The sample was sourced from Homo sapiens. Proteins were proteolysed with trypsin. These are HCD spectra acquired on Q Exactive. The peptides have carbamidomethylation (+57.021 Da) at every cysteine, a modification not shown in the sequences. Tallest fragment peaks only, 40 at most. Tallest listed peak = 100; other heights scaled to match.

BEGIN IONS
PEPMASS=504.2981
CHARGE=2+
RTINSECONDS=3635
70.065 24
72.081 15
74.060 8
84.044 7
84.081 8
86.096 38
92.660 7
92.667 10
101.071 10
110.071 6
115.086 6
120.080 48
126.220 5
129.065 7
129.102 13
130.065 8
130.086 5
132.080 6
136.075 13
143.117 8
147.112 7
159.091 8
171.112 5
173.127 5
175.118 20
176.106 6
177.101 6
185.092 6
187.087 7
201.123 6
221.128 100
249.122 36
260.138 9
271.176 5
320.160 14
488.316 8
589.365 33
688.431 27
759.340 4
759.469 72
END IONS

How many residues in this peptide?
The peptide is 9 residues long.

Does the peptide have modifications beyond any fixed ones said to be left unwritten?
Modifications to report: none.

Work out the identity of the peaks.
175.118 = y1 +R, 488.316 = y4 +SIL, 589.365 = y5 +T, 688.431 = y6 +V, 759.469 = y7 +A, 249.122 = b2 +TF, 320.160 = b3 +A, 271.176 = y2-17, 74.060 = a1, 221.128 = a2, 143.117 = internal AV-28, 171.112 = internal AV, 173.127 = internal VT-28, 201.123 = internal VT, 72.081 = immonium V, 86.096 = immonium L/I, 120.080 = immonium F

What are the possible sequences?
TFAVTSILR
Estimated probability: 99%
Also possible: none

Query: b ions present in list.
b2 and b3.

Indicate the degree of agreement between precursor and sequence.
The m/z should be 504.2978 in theory, so the error is +0.5 ppm.

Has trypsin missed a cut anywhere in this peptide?
No, none.

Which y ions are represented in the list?
y1, y4, y5, y6 and y7.